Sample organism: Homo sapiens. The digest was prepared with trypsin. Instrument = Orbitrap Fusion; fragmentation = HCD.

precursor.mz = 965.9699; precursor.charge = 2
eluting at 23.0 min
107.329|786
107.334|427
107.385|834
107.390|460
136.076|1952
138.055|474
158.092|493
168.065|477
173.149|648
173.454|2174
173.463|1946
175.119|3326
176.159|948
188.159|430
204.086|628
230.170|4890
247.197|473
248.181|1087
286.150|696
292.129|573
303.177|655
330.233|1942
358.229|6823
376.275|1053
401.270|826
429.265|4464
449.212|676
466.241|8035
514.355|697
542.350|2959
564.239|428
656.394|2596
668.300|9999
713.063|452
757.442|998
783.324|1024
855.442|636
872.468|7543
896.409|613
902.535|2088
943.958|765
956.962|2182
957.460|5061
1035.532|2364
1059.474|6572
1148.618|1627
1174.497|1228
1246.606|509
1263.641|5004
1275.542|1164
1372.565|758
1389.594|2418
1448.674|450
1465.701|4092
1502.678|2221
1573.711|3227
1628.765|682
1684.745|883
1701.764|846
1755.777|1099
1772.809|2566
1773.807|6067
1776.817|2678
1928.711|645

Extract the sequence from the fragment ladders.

The precursor is at m/z 965.9699, its charge is 2+, and its neutral mass is 1929.925 Da.

The y-ion series, read from the C-terminus, with a start of 19.018 (water plus a proton):
y1 175.119: +156.101 = R
y2 303.177: +128.058 = Q
y3 466.241: +163.064 = Y
y5 668.300: +202.059 = a gap (could be A + M, or D + S, in either order)
y6 783.324: +115.024 = D
y7 896.409: +113.085 = L/I
y8 1059.474: +163.065 = Y
y9 1174.497: +115.023 = D
y10 1275.542: +101.045 = T
y11 1389.594: +114.052 = N
y12 1502.678: +113.084 = L/I
y13 1573.711: +71.033 = A
MH+ exceeds the last y ion by 357.22, corresponding to Q with the terminal +229.16

b ladder from the N-terminus, baseline proton = 1.007:
b1 358.229: +357.222 = Q with the terminal +229.16
b2 429.265: +71.036 = A
b3 542.350: +113.085 = L/I
b4 656.394: +114.044 = N
b5 757.442: +101.048 = T
b6 872.468: +115.026 = D
b7 1035.532: +163.064 = Y
b8 1148.618: +113.086 = L/I
b9 1263.641: +115.023 = D
b11 1465.701: +202.060 = a gap (could be A + M, or D + S, in either order)
b12 1628.765: +163.064 = Y
MH+ - H2O - last b ion: 284.16 = a gap (could be Q + R, in either order)

From these steps alone: (+229.16)-QALNTDYLD[gap 202.060]YQR. L stands for leucine or isoleucine, which have the same mass.

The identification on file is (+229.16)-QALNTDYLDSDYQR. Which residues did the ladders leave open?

Gap 202.060 -> SD (202.059)
The whole peptide comes to 1929.927 Da, against 1929.925 measured.

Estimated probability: 99%
Ion assignments:
175.119  y1
303.177  y2
466.241  y3
668.300  y5
783.324  y6
896.409  y7
1059.474  y8
1174.497  y9
1275.542  y10
1389.594  y11
1502.678  y12
1573.711  y13
358.229  b1
429.265  b2
542.350  b3
656.394  b4
757.442  b5
872.468  b6
1035.532  b7
1148.618  b8
1263.641  b9
1465.701  b11
1628.765  b12
158.092  y1-NH3
286.150  y2-NH3
449.212  y3-NH3
564.239  y4-NH3
1372.565  y11-NH3
855.442  b6-NH3
1246.606  b9-NH3
1448.674  b11-NH3
330.233  a1
401.270  a2
514.355  a3
956.962  prec-H2O^2
957.460  prec-NH3^2
292.129  int. YQ
136.076  imm Y
230.170  cleaved tag